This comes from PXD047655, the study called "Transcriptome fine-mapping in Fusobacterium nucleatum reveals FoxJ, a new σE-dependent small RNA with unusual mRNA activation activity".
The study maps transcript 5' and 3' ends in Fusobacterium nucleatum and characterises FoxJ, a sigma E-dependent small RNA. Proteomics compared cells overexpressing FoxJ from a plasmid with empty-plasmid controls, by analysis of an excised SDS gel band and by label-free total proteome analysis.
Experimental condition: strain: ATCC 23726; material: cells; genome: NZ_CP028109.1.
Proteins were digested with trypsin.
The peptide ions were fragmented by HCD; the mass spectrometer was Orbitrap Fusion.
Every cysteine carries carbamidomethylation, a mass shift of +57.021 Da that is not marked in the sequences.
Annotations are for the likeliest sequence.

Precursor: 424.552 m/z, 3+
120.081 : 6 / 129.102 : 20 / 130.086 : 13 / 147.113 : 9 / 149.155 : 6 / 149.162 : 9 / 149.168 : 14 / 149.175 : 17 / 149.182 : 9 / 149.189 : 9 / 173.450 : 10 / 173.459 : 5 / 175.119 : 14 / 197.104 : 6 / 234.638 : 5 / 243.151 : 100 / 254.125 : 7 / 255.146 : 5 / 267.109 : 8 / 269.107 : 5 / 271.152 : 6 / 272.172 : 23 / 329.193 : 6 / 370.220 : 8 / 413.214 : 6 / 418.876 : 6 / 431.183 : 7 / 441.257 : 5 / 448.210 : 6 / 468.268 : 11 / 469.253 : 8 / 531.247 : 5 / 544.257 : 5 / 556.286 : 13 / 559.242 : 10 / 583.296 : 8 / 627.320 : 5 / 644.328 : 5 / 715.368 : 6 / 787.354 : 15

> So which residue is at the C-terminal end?
Arginine [R].

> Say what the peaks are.
175.119 (y1), 272.172 (y2), 243.151 (y4^2), 271.152 (b2), 431.183 (b3), 559.242 (b4), 787.354 (b6), 255.146 (y2-17), 468.268 (y4-17), 234.638 (y4-17^2), 583.296 (y5-17), 254.125 (b2-17), 531.247 (a4), 418.876 (precursor-17^3)

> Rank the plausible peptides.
{"NRCQLDGRPR": "near certain, 99%"}
Probably mixed in: VRNANAVMHEK (3+), giving 147.113 (y1), 370.220 (b3), 413.214 (y3), 441.257 (b4), 544.257 (y4)